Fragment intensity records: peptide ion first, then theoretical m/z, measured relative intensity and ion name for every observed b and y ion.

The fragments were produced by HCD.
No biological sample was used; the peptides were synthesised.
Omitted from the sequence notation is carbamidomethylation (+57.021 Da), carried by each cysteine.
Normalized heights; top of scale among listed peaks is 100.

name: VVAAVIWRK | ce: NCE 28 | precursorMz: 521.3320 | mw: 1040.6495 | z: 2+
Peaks
147.113 <3%> y1;
199.144 <39%> b2;
270.181 <17%> b3;
303.214 <2%> y2;
341.218 <17%> b4;
351.227 <4%> y5^2;
386.745 <7%> y6^2;
422.264 <39%> y7^2;
440.287 <6%> b5;
471.798 <19%> y8^2;
489.293 <13%> y3;
553.371 <1%> b6;
602.377 <29%> y4;
701.446 <26%> y5;
772.483 <26%> y6;
843.520 <100%> y7;
895.551 <1%> b8;
942.588 <5%> y8
$$$$

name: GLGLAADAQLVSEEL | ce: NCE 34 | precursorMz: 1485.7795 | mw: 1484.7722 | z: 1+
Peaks
132.102 <6%> y1;
171.113 <27%> b2;
228.134 <50%> b3;
261.145 <5%> y2;
341.218 <78%> b4;
412.255 <88%> b5;
477.219 <6%> y4;
483.293 <60%> b6;
576.288 <7%> y5;
598.320 <100%> b7;
669.357 <82%> b8;
797.415 <83%> b9;
910.499 <54%> b10;
1009.568 <10%> b11
$$$$

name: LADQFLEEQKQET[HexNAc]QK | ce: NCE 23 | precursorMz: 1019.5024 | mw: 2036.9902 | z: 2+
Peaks
275.171 <29%> y2;
428.214 <20%> b4;
575.282 <32%> b5;
579.298 <28%> y3;
708.341 <18%> y4;
817.409 <59%> b7;
836.400 <56%> y5;
869.928 <100%> y12^2;
927.442 <26%> y13^2;
946.452 <31%> b8;
1202.605 <20%> b10;
1221.596 <25%> y8;
1330.664 <17%> b11;
1350.638 <23%> y9;
1459.706 <57%> b12
$$$$

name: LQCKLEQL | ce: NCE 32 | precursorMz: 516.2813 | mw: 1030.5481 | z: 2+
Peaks
132.102 <27%> y1;
242.150 <100%> b2;
260.160 <15%> y2;
386.705 <6%> b6^2;
389.203 <4%> y3;
450.734 <27%> b7^2;
459.739 <8%> y7^2;
502.287 <5%> y4;
530.276 <12%> b4;
630.382 <18%> y5;
643.360 <14%> b5;
772.402 <34%> b6;
790.413 <91%> y6;
900.461 <18%> b7;
918.471 <13%> y7
$$$$

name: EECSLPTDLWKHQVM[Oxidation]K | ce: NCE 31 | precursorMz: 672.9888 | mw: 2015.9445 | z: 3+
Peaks
259.092 <6%> b2;
294.148 <5%> y2;
393.217 <2%> y3;
419.123 <2%> b3;
521.275 <2%> y4;
543.300 <3%> y8^2;
600.813 <2%> y9^2;
651.337 <5%> y10^2;
658.334 <7%> y5;
699.864 <100%> y11^2;
756.406 <14%> y12^2;
786.429 <4%> y6;
799.922 <23%> y13^2;
879.937 <13%> y14^2;
972.508 <4%> y7;
1085.592 <2%> y8;
1398.720 <2%> y11
$$$$